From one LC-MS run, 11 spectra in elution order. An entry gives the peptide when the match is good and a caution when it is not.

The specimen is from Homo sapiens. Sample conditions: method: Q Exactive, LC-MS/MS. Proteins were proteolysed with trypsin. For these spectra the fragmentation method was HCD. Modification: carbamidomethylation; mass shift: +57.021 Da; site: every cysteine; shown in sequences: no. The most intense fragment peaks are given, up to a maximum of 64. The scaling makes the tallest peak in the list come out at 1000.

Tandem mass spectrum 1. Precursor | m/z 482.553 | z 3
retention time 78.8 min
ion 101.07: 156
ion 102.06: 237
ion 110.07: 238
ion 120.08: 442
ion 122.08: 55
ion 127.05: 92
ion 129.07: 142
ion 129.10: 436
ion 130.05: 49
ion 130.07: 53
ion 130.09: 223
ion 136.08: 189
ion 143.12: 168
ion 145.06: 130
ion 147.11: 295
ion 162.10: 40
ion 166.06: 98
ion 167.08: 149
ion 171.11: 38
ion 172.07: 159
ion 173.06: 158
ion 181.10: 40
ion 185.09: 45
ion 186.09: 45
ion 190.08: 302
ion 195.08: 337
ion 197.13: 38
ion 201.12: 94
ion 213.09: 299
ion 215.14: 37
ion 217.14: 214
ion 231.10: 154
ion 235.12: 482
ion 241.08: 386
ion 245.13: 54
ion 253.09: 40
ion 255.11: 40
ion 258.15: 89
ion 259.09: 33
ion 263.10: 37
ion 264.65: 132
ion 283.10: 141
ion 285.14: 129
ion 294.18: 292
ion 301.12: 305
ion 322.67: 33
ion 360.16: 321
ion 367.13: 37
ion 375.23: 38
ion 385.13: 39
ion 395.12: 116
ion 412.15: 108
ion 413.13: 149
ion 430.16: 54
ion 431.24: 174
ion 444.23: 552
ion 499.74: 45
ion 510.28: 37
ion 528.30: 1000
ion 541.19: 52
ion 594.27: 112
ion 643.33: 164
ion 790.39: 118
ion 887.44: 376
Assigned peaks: 102.06 -> a1, 110.07 -> imm H, 120.08 -> imm F, 129.10 -> y1-18, 130.09 -> y1-17, 147.11 -> y1, 172.07 -> int NG, 185.09 -> int DP-28, 213.09 -> int DP, 217.14 -> int PF-28, 231.10 -> a2, 235.12 -> int PH, 241.08 -> b2-18, 245.13 -> int PF, 259.09 -> b2, 263.10 -> int FD, 264.65 -> y4^2, 283.10 -> int ENG-18, 285.14 -> int HF, 294.18 -> y2, 301.12 -> int ENG, 360.16 -> int PFD, 412.15 -> b4-18, 413.13 -> b4-17, 430.16 -> b4, 431.24 -> y3, 444.23 -> y7^2, 499.74 -> y8-18^2, 510.28 -> y4-18, 528.30 -> y4, 541.19 -> b5-18, 594.27 -> y10^2, 643.33 -> y5, 790.39 -> y6, 887.44 -> y7
ID: EENGQ(deam)PFDPHFK
Match probability: 0.55
Other contenders: EEN(deam)GQPFDPHFK (0.45)
Source protein: Cytochrome P450 2J2 (CYP2J2, P51589)
Protein positions: 172-183

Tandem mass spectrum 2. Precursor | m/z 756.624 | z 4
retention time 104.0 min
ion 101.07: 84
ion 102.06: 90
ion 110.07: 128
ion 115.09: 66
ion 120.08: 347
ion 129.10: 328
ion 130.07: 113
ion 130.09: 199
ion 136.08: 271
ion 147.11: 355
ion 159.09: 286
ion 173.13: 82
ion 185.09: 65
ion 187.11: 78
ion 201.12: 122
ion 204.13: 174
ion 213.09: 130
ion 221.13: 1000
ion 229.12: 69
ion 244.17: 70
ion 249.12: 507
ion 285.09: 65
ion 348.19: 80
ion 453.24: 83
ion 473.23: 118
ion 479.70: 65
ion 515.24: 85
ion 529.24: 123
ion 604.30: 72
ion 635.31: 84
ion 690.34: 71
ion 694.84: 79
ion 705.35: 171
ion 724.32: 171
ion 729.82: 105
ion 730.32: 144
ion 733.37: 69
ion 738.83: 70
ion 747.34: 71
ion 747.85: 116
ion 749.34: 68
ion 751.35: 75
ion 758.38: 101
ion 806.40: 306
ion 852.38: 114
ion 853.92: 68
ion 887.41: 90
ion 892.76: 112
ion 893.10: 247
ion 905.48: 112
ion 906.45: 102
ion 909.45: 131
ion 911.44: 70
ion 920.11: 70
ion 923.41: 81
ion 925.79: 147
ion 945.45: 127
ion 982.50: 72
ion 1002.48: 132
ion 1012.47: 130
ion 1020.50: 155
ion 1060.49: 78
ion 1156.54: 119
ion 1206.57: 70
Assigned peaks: 101.07 -> imm Q, 102.06 -> imm E, 110.07 -> imm H, 120.08 -> imm F, 129.10 -> y1-18, 130.09 -> y1-17, 147.11 -> y1, 159.09 -> y4^3, 173.13 -> int VT-28, 185.09 -> int PD-28, 187.11 -> y2-17, 201.12 -> int VT, 204.13 -> y2, 213.09 -> int PD, 221.13 -> a2, 249.12 -> b2, 348.19 -> b3, 453.24 -> y8^2, 529.24 -> int QWDV, 604.30 -> y5, 705.35 -> y6, 806.40 -> y7, 892.76 -> y24^3, 893.10 -> y24^3 iso1, 905.48 -> y8, 909.45 -> b17^2, 925.79 -> y25^3, 982.50 -> b9-18, 1002.48 -> b18^2, 1012.47 -> y18^2, 1020.50 -> y9, 1206.57 -> y10
ID: TFVSSVNKHPDFATTGQWDVTTERDGK
Match probability: 0.90
Other contenders: -
Share of listed intensity explained: 67%
Source protein: Flavin-containing monooxygenase 3 (FMO3, P31513)
Protein positions: 108-134
Order not shown by the fragments: T1-F2, S4-H9, P10-Q17, R24-D25

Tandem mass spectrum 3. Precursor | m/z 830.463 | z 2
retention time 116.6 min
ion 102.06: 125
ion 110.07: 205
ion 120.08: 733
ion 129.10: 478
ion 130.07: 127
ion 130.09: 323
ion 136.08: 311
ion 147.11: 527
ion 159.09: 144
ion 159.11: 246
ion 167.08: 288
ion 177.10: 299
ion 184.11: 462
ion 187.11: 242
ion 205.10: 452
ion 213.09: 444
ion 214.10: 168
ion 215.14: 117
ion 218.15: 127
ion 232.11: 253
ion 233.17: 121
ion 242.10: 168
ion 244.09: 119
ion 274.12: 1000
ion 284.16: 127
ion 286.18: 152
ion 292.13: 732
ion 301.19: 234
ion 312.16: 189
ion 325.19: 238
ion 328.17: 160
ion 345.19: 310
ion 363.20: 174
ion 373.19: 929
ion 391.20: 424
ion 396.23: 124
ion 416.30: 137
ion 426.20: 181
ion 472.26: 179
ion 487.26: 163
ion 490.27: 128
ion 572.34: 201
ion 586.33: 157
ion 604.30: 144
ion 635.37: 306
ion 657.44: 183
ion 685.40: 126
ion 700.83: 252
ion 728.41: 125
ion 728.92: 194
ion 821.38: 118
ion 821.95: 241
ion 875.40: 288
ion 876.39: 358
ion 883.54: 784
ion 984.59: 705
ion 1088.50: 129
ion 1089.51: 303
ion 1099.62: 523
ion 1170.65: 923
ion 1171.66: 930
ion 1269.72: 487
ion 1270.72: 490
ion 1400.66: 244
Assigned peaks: 102.06 -> imm E, 120.08 -> imm F, 129.10 -> y1-18, 130.09 -> y1-17, 147.11 -> y1, 159.11 -> int SV-28, 177.10 -> a2, 187.11 -> int SV, 205.10 -> b2, 274.12 -> b3-18, 286.18 -> int SVV, 292.13 -> b3, 363.20 -> a4, 373.19 -> b4-18, 391.20 -> b4, 416.30 -> y3, 472.26 -> b5-18, 490.27 -> b5, 635.37 -> y11^2, 657.44 -> y5, 728.41 -> y13^2, 728.92 -> y13^2 iso1, 821.95 -> precursor-17^2, 883.54 -> y7, 984.59 -> y8, 1099.62 -> y9, 1170.65 -> y10, 1171.66 -> y10 iso1, 1269.72 -> y11, 1270.72 -> y11 iso1
ID: GFSVVADTPELQRIK
Match probability: 0.99
Other contenders: -
Share of listed intensity explained: 65%
Source protein: LIM and SH3 domain protein 1 (LASP1, Q14847)
Protein positions: 97-111
Order not shown by the fragments: G1-F2, P9-E10, L11-Q12, R13-I14

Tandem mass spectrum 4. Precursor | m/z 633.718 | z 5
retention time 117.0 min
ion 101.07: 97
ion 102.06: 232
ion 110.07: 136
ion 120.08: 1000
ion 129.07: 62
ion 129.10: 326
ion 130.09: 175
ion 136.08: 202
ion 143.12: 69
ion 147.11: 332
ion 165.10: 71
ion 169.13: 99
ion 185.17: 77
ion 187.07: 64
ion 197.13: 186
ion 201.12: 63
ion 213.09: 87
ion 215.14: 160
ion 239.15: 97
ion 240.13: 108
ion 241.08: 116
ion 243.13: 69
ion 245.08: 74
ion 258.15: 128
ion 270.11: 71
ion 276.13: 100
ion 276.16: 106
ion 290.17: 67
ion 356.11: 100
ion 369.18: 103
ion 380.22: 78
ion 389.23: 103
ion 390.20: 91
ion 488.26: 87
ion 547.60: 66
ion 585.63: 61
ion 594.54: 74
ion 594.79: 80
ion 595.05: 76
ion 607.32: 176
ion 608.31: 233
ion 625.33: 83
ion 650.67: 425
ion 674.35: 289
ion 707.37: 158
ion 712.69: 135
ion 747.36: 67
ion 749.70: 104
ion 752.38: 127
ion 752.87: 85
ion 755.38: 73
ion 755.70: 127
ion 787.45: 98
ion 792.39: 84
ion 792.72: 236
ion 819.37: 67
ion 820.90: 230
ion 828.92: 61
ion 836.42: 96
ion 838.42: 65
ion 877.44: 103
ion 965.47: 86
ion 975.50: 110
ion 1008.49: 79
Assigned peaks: 101.07 -> a1, 102.06 -> imm E, 110.07 -> imm H, 120.08 -> imm F, 129.10 -> y1-18, 130.09 -> y1-17, 147.11 -> y1, 169.13 -> int PV-28, 187.07 -> int DA, 197.13 -> int PV, 213.09 -> int PD, 239.15 -> b2-18, 240.13 -> b2-17, 245.08 -> int ED, 258.15 -> y2-18, 270.11 -> int PDG, 369.18 -> int PDGV, 390.20 -> y3, 547.60 -> y14^3, 607.32 -> b6-18, 608.31 -> b6-17, 625.33 -> b6, 650.67 -> y17^3, 674.35 -> y18^3, 712.69 -> y19^3, 755.38 -> b7-17, 755.70 -> y20^3, 820.90 -> y14^2, 877.44 -> y15^2, 975.50 -> y17^2
ID: QKPDGVFQEDAPVIHQEMIGGLRNN(deam)NEK
Match probability: 0.35
Other contenders: QKPDGVFQEDAPVIHQEMIGGLRN(deam)NNEK (0.25); QKPDGVFQEDAPVIHQ(deam)EMIGGLRNNNEK (0.15); QKPDGVFQEDAPVIHQEMIGGLRNNN(deam)EK (0.10)
Source protein: Complement C3 (C3, P01024)
Protein positions: 1112-1139

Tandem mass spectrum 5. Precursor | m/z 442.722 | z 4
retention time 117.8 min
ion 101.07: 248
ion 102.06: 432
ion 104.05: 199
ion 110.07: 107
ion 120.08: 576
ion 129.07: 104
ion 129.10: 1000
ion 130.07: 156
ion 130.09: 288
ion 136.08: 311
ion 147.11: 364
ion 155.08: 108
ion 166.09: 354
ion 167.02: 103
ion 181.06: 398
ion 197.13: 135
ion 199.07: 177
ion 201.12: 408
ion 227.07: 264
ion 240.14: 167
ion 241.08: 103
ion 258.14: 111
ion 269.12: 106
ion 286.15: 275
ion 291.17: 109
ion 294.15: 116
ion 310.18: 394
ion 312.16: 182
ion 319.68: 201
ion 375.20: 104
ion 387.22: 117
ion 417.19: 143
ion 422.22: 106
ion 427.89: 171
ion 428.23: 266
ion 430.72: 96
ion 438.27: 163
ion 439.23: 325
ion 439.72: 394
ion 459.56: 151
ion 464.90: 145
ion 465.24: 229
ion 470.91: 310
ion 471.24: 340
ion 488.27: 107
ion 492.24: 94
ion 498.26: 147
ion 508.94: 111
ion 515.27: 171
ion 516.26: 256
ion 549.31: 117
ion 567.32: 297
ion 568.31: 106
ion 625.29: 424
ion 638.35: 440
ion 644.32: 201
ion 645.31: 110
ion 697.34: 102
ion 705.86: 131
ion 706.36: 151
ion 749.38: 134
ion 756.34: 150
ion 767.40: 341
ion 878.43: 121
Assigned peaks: 101.07 -> imm Q, 102.06 -> a1, 104.05 -> imm M, 129.10 -> y1-18, 130.09 -> y1-17, 136.08 -> imm Y, 147.11 -> y1, 227.07 -> b2-18, 240.14 -> int EK-18, 258.14 -> int EK, 286.15 -> int ER, 310.18 -> y2, 319.68 -> y5^2, 375.20 -> y6-18^2, 387.22 -> int RMV, 417.19 -> int ERM, 427.89 -> y10^3, 428.23 -> y10^3 iso1, 438.27 -> y3, 439.23 -> y7-18^2, 439.72 -> y7-17^2, 470.91 -> y11^3, 471.24 -> y11^3 iso1, 492.24 -> int AEKY, 515.27 -> int RMVQ, 516.26 -> int ERMV, 549.31 -> y4-18, 567.32 -> y4, 625.29 -> b5-18, 638.35 -> y5, 697.34 -> y11-17^2, 705.86 -> y11^2, 706.36 -> y11^2 iso1, 749.38 -> y6-18, 756.34 -> b6-18, 767.40 -> y6, 878.43 -> y7-17
ID: EDIERMVQEAEKYK
Match probability: 0.99
Other contenders: -
Share of listed intensity explained: 67%
Source protein: Heat shock cognate 71 kDa protein (HSPA8, P11142)
Protein positions: 513-526
Order not shown by the fragments: E1-I3, R5-Q8

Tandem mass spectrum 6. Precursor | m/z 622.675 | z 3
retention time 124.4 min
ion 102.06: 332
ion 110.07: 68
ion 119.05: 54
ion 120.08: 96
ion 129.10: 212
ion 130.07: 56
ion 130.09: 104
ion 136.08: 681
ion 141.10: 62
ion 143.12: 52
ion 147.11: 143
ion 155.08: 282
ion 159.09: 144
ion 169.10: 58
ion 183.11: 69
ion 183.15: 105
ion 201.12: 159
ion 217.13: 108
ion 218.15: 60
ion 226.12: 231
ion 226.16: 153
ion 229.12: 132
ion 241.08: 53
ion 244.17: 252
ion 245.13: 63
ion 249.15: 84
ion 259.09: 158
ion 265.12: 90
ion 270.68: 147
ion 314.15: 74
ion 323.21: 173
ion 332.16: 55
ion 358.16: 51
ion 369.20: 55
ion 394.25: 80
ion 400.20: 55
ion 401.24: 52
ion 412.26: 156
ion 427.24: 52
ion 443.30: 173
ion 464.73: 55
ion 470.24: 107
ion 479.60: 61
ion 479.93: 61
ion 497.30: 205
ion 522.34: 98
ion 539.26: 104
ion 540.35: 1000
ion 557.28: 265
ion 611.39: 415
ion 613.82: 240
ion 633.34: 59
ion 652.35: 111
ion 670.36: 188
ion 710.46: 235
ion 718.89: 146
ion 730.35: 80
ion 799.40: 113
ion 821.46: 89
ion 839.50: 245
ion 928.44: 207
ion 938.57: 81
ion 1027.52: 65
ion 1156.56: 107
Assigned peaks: 102.06 -> imm E, 120.08 -> imm F, 129.10 -> y1-18, 130.09 -> y1-17, 141.10 -> int AP-28, 147.11 -> y1, 155.08 -> b2, 169.10 -> int AP, 201.12 -> y2-17, 217.13 -> int PF-28, 218.15 -> y2, 226.12 -> b3, 226.16 -> int PK, 229.12 -> int EV, 241.08 -> int EE-18, 245.13 -> int PF, 259.09 -> int EE, 270.68 -> y5^2, 314.15 -> int PFS-18, 323.21 -> int PPK, 332.16 -> int PFS, 358.16 -> int EEV, 394.25 -> int APPK, 443.30 -> y4, 470.24 -> b5, 539.26 -> b6-18, 540.35 -> y5, 557.28 -> b6, 611.39 -> y6, 652.35 -> b7-18, 670.36 -> b7, 710.46 -> y7, 799.40 -> b8, 839.50 -> y8, 928.44 -> b9, 938.57 -> y9, 1027.52 -> b10, 1156.56 -> b11
ID: PGAPFSIEEVEVAPPKAK
Match probability: 0.99
Other contenders: -
Share of listed intensity explained: 67%
Source protein: Alcohol dehydrogenase 6 (ADH6, P28332)
Protein positions: 18-35
Order not shown by the fragments: P1-G2, P4-F5, P15-K16

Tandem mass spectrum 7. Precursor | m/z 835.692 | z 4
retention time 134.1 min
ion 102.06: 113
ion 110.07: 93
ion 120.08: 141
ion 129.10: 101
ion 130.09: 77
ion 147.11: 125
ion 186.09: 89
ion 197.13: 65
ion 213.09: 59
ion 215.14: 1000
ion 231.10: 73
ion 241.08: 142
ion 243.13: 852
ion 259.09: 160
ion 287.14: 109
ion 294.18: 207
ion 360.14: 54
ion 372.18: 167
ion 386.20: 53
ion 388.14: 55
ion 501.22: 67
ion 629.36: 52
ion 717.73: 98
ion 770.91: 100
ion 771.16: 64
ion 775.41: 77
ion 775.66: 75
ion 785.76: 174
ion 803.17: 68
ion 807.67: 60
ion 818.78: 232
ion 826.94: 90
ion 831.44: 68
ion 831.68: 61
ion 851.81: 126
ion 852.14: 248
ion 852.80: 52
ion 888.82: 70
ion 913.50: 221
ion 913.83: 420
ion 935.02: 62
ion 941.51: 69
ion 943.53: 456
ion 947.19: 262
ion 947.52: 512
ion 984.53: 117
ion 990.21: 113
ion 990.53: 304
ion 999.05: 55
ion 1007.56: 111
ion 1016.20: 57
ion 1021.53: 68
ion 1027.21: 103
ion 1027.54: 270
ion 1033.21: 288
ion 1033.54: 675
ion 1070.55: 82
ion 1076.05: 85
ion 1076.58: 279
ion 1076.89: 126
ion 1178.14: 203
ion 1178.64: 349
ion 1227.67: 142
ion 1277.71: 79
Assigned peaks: 102.06 -> imm E, 110.07 -> imm H, 120.08 -> imm F, 129.10 -> y1-18, 130.09 -> y1-17, 147.11 -> y1, 186.09 -> int GQ, 197.13 -> int PV, 213.09 -> int ET-18, 215.14 -> a2, 231.10 -> int ET, 241.08 -> int EE-18, 243.13 -> b2, 259.09 -> int EE, 287.14 -> int TGQ, 294.18 -> y2, 360.14 -> int EET, 372.18 -> b3, 386.20 -> int TGQV, 388.14 -> int EEE, 501.22 -> b4, 629.36 -> y17^3, 717.73 -> y19^3, 775.41 -> y6-18, 785.76 -> y21^3, 818.78 -> y22^3, 831.44 -> precursor-17^4, 851.81 -> y23^3, 852.14 -> y23^3 iso1, 913.50 -> y25^3, 913.83 -> y25^3 iso1, 935.02 -> y17-17^2, 943.53 -> y17^2, 947.19 -> y26^3, 947.52 -> y26^3 iso1, 999.05 -> y18-17^2, 1007.56 -> y18^2, 1016.20 -> b28^3, 1033.21 -> y28^3, 1033.54 -> y28^3 iso1, 1178.14 -> y21^2, 1178.64 -> y21^2 iso1, 1227.67 -> y22^2
ID: LEEETGQVVGFHQPGSIRLATTPVRVDEFK
Match probability: 0.90
Other contenders: -
Share of listed intensity explained: 79%
Source protein: Dimethylglycine dehydrogenase, mitochondrial (DMGDH, Q9UI17)
Protein positions: 119-148
Order not shown by the fragments: L1-E2, G6-Q7, G10-F11, P14-E28

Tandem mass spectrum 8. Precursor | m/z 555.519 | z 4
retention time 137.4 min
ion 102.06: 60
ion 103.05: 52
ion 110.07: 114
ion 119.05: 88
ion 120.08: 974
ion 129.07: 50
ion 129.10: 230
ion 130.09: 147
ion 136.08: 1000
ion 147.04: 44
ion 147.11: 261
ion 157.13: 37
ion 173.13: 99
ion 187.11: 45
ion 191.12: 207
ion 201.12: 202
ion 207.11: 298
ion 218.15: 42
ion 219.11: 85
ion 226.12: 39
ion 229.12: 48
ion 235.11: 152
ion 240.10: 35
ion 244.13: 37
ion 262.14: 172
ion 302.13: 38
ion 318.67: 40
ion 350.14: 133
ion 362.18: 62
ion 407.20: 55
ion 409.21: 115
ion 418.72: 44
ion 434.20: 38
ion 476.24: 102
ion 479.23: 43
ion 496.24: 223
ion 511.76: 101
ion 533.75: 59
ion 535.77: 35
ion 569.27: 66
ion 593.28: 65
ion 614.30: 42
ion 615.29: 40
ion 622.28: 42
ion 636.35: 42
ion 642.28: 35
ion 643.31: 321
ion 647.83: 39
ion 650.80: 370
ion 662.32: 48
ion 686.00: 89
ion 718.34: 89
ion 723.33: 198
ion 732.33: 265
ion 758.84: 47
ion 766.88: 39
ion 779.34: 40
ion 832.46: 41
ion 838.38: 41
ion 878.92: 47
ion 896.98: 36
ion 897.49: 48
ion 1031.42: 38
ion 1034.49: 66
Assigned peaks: 110.07 -> imm H, 120.08 -> imm F, 129.10 -> y1-18, 130.09 -> y1-17, 136.08 -> imm Y, 147.11 -> y1, 173.13 -> int LS-28, 201.12 -> int LS, 207.11 -> a2, 229.12 -> int DL, 235.11 -> b2, 244.13 -> y2-18, 262.14 -> y2, 350.14 -> b3, 409.21 -> y3, 434.20 -> b11^3, 479.23 -> b8^2, 496.24 -> y4, 535.77 -> b9^2, 593.28 -> b10^2, 642.28 -> b11-17^2, 643.31 -> y5, 650.80 -> b11^2, 662.32 -> y16^3, 686.00 -> y17^3, 723.33 -> b12-18^2, 732.33 -> b12^2, 766.88 -> y12^2, 878.92 -> y14^2, 1034.49 -> y8
ID: YADLSHNRLN(deam)DYIFSFDK
Match probability: 0.90
Other contenders: YADLSHN(deam)RLNDYIFSFDK (0.05)
Share of listed intensity explained: 75%
Source protein: Arginine--tRNA ligase, cytoplasmic (RARS1, P54136)
Protein positions: 505-522
Order not shown by the fragments: S5-H6, N7-R8

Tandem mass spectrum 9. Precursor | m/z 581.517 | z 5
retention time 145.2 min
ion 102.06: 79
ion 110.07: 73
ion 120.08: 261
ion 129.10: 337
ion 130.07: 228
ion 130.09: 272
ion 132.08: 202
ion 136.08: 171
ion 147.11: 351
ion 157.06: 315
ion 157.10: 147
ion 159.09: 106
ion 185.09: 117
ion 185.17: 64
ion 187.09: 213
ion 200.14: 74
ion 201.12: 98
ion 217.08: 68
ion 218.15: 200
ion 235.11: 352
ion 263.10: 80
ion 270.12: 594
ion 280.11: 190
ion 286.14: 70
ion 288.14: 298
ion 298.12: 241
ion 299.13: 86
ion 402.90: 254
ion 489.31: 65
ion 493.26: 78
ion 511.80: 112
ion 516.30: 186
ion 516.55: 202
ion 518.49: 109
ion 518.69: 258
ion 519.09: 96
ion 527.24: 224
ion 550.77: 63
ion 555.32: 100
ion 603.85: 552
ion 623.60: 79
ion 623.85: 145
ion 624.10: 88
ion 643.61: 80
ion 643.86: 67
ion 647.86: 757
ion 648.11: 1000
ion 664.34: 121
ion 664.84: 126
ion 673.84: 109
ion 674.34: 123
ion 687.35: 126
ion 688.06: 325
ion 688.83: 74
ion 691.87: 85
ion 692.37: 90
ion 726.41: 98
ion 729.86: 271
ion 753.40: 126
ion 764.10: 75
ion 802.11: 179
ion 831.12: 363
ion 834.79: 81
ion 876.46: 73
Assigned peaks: 102.06 -> a1, 129.10 -> y1-18, 130.09 -> y1-17, 136.08 -> imm Y, 147.11 -> y1, 159.09 -> imm W, 200.14 -> y2-18, 201.12 -> y2-17, 218.15 -> y2, 288.14 -> a2, 298.12 -> b2-18, 402.90 -> y11^3, 511.80 -> y9^2, 518.49 -> y23^5, 518.69 -> y23^5 iso1, 527.24 -> int PSNLD, 555.32 -> y10^2, 603.85 -> y11^2, 688.06 -> y18^3, 726.41 -> y19^3, 764.10 -> y20^3, 802.11 -> y21^3, 831.12 -> y22^3
ID: EWPSNLDLRKELSEPSSTRIYAIAK
Match probability: 0.90
Other contenders: -
Share of listed intensity explained: 40%
Source protein: Carbamoyl-phosphate synthase [ammonia], mitochondrial (CPS1, P31327)
Protein positions: 832-856
Order not shown by the fragments: E1-W2, L8-E14, S17-I23

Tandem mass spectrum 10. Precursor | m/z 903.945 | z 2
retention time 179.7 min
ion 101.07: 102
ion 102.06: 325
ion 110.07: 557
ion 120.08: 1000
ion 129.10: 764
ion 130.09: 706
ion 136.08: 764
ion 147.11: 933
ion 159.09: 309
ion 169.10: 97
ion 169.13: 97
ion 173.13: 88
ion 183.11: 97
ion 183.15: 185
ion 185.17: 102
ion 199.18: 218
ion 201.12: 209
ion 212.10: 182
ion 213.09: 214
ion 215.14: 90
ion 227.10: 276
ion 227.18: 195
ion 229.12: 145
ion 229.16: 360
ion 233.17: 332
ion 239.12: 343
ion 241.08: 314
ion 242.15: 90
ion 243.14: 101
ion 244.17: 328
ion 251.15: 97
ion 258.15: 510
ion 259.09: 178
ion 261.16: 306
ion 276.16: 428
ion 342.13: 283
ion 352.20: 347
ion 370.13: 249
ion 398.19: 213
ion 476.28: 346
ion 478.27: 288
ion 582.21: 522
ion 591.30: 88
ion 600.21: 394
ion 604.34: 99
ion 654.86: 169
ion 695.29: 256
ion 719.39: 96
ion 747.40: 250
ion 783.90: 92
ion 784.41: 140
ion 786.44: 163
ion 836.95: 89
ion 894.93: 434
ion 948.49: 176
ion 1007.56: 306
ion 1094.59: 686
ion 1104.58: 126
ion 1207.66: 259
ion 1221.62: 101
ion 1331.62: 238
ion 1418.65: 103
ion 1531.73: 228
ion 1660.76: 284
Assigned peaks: 101.07 -> imm Q, 102.06 -> imm E, 120.08 -> imm F, 129.10 -> y1-18, 130.09 -> y1-17, 147.11 -> y1, 173.13 -> int LS-28, 183.11 -> int LS-18, 201.12 -> int LS, 213.09 -> a2, 215.14 -> int TL, 233.17 -> int FI-28, 241.08 -> b2, 243.14 -> int LE, 258.15 -> y2-18, 259.09 -> int EE, 261.16 -> int FI, 276.16 -> y2, 342.13 -> a3, 370.13 -> b3, 476.28 -> y4, 582.21 -> b5-18, 591.30 -> y5, 600.21 -> b5, 604.34 -> y10^2, 654.86 -> y11^2, 695.29 -> b6-18, 719.39 -> y12^2, 747.40 -> y6, 783.90 -> y13^2, 784.41 -> y13^2 iso1, 894.93 -> precursor-18^2, 1007.56 -> y8, 1094.59 -> y9, 1207.66 -> y10, 1331.62 -> b11, 1418.65 -> b12, 1531.73 -> b13, 1660.76 -> b14
ID: (pyro)-QEEETLSFIRDSLEK
Match probability: 0.99
Other contenders: -
Share of listed intensity explained: 68%
Source protein: Exocyst complex component 7 (EXOC7, Q9UPT5)
Protein positions: 20-34
Order not shown by the fragments: Q1-E2, F8-I9

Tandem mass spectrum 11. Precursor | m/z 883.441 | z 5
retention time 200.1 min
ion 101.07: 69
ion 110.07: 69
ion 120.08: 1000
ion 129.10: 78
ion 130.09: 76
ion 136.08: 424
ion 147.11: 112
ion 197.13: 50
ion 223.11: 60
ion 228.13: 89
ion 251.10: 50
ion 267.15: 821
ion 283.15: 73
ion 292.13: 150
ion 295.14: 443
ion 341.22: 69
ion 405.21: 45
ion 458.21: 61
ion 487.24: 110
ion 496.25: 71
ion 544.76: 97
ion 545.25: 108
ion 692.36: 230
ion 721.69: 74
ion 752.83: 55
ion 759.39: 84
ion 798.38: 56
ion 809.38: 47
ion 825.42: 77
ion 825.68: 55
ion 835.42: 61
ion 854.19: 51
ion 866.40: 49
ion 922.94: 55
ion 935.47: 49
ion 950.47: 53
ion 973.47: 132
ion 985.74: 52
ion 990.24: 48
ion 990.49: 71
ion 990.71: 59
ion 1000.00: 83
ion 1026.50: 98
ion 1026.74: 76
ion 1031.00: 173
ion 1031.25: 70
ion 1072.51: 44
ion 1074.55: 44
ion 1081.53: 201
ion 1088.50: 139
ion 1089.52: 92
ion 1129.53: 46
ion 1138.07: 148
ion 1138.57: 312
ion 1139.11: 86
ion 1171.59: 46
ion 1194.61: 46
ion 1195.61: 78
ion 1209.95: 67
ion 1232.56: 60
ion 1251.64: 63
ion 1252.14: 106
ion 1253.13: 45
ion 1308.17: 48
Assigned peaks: 101.07 -> imm Q, 110.07 -> imm H, 120.08 -> imm F, 129.10 -> y1-18, 130.09 -> y1-17, 136.08 -> imm Y, 147.11 -> y1, 197.13 -> int PV, 223.11 -> int YS-28, 228.13 -> int VQ, 251.10 -> int YS, 267.15 -> a2, 295.14 -> b2, 341.22 -> int VQL, 458.21 -> b3, 487.24 -> y9^2, 496.25 -> y4, 544.76 -> y10^2, 692.36 -> y6, 950.47 -> y17^2, 973.47 -> y9, 1000.00 -> y18^2, 1081.53 -> y19^2, 1088.50 -> y10, 1138.07 -> y20^2, 1138.57 -> y20^2 iso1, 1194.61 -> y21^2, 1251.64 -> y22^2, 1252.14 -> y22^2 iso1
ID: FFYSDQNVDSRDPVQLNLLYVQARDDILN(deam)GSHPVSFDK
Match probability: 0.90
Other contenders: -
Share of listed intensity explained: 69%
Source protein: Talin-1 (TLN1, Q9Y490)
Protein positions: 197-234
Order not shown by the fragments: S4-L16, Q22-L28, G30-H32, P33-V34, S35-D37